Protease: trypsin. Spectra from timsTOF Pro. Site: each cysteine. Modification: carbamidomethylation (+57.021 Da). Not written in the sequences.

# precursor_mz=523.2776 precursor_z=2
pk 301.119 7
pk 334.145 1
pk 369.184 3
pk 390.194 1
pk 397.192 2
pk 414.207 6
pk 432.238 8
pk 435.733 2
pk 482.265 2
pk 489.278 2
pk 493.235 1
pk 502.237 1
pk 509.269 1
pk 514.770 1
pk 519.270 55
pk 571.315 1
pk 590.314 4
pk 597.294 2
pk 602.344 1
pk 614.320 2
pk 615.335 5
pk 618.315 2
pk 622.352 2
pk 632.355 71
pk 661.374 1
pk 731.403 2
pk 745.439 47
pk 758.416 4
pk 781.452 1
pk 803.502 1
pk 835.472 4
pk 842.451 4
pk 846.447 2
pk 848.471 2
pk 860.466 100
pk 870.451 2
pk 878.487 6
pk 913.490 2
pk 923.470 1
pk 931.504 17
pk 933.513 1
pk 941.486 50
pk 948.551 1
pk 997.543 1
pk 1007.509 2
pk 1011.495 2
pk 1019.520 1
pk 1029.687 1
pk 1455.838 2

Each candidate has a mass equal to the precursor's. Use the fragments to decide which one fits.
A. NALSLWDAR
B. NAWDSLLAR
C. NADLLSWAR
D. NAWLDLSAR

(C)
Count of matched b and y ions: 2 for A, 2 for B, 8 for C and 2 for D.

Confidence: 99%
Annotation:
| m/z | ion |
|---|---|
| 432.238 | y3 |
| 519.270 | y4 |
| 632.355 | y5 |
| 745.439 | y6 |
| 860.466 | y7 |
| 931.504 | y8 |
| 301.119 | b3 |
| 614.320 | b6 |
| 842.451 | y7-H2O |
| 913.490 | y8-H2O |
| 509.269 | b5-H2O |
| 597.294 | b6-NH3 |